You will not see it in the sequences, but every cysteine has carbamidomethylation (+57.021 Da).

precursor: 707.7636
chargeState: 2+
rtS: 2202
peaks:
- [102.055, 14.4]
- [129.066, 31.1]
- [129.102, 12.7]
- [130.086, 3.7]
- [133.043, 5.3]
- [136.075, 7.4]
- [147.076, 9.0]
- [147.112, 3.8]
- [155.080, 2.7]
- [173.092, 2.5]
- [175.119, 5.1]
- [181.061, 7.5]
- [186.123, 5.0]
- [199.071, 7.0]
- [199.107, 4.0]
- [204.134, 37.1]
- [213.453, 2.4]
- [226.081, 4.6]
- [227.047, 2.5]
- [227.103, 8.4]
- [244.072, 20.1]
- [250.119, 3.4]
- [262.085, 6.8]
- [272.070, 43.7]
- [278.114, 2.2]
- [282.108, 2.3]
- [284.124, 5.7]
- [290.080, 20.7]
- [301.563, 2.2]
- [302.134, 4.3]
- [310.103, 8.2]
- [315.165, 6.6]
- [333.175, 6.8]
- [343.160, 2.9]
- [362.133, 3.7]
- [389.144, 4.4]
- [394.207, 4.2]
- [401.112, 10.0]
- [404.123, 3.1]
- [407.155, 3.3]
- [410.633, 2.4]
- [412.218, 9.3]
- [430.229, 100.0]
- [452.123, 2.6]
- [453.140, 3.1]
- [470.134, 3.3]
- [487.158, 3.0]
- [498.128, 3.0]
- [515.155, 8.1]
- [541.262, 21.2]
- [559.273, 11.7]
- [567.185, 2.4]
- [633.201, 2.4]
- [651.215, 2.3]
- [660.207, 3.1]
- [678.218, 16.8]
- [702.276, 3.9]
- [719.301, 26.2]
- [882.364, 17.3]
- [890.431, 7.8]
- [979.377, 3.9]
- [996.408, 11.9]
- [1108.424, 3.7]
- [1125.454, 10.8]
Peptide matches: unidentified

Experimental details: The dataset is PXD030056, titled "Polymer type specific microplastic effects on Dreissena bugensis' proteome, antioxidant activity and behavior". Sample organism: Dreissena rostriformis bugensis. Sample details: material: digestive gland. The enzyme used for digestion was trypsin. Note that the instrument was Q Exactive HF-X.